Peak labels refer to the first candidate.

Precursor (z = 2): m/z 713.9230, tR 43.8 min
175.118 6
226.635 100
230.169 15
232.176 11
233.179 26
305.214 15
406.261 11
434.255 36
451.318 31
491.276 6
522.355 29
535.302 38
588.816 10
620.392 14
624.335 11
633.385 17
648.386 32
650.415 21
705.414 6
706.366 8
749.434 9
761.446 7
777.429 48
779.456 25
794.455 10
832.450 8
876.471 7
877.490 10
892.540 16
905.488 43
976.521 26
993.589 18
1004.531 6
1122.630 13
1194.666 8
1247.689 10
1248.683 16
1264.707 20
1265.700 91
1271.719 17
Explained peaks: {"y1": 451.318, "y2": 522.355, "y3": 650.415, "y4": 779.456, "y5": 892.540, "y6": 993.589, "b1": 434.255, "b2": 535.302, "b3": 648.386, "b4": 777.429, "b5": 905.488, "b6": 976.521, "y3-NH3": 633.385, "y4-H2O": 761.446, "a1": 406.261, "a3": 620.392, "a4": 749.434, "a5": 877.490, "parent-NH3++": 705.414, "tag ion": 305.214}
Best hit: [TMTpro]-ETLEQAK[TMTpro]
Probability: 99%
Mods: a TMTpro tag on the N-terminus and a TMTpro tag on K7
Elemental formula: C50[13C]14H109N11[15N]4O20
Share of listed intensity explained: 53%
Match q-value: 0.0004
From protein: Plectin (Plec, Q9QXS1)
Species: Mus musculus
Precursor neutral mass: 1425.831 Da
Residues the ladder does not order: none

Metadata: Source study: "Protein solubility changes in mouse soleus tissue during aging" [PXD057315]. Sample: Mus musculus. The sample: run type: fraction series; material: soleus muscle; fraction: 54. Protein cleavage by trypsin. Recorded with HCD fragmentation (instrument: Orbitrap Exploris 480).